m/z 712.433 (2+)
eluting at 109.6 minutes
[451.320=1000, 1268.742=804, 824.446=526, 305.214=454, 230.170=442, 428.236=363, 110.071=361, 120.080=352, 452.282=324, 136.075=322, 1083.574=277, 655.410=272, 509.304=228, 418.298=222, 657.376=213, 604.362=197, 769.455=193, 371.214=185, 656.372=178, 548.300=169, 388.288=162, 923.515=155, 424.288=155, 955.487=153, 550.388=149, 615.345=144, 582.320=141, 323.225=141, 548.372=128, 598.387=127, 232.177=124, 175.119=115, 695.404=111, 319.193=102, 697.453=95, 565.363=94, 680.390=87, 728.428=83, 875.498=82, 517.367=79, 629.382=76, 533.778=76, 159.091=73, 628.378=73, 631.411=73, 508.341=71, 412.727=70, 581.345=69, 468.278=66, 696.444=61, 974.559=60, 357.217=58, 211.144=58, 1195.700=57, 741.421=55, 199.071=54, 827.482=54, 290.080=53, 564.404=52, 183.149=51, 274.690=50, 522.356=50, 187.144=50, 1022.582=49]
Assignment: [TMTpro]-FGFIGFK[TMTpro], 98%
PTMs: a TMTpro tag on the N-terminus and a TMTpro tag on K7
Molecular formula: C59[13C]14H108N10[15N]4O14
Monoisotopic mass: 1422.8521 Da
Matched intensity: 31%
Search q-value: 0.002
From protein: Probable RNA-binding protein 19 (Rbm19, Q8R3C6)
Protein's organism: Mus musculus
Observed mass: 1422.851 Da
What each peak is: 120.080 = F immonium | 305.214 = intact tag | 424.288 = a1 | 451.320 = y1 | 452.282 = b1 | 509.304 = b2 | 598.387 = y2 | 628.378 = a3 | 655.410 = y3 | 656.372 = b3 | 769.455 = b4

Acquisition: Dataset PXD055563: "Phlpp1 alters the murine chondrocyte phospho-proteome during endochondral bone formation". Sample organism: Mus musculus. Recorded for this sample: material: chondrocytes; extract: total protein (unenriched); fraction: 07. The protease here was trypsin. The measurements were made on Orbitrap Fusion Lumos.